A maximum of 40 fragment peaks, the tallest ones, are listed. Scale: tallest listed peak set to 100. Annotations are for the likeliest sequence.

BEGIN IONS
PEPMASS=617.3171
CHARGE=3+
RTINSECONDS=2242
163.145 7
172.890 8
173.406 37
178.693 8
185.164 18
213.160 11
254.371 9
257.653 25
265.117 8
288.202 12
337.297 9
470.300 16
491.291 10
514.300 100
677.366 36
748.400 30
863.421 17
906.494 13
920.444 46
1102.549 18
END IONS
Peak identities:
y2	288.202
y4	514.300
y4++	257.653
y5	677.366
y6	748.400
y7	863.421
y8	920.444
b2	213.160
b5	470.300
b11	1102.549
a2	185.164
Rank 1: LVTGVIDTMGDAYPELR
Reliability: 0.99
Runners-up: -
Calculated monoisotopic mass: 1848.9292 Da
Error: +0.2 ppm
Explained intensity: 75%
Protein match: Alanine--tRNA ligase (alaS, A0A0D8FXD1)
Residues: 324-340

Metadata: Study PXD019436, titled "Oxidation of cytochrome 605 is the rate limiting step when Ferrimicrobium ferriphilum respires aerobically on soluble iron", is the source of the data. The sample derives from Ferrimicrobium acidiphilum DSM 19497. Experimental condition: strain: DSM 19497; material: cells. Protein digestion was performed with trypsin. Run on Orbitrap Fusion, fragmented with HCD.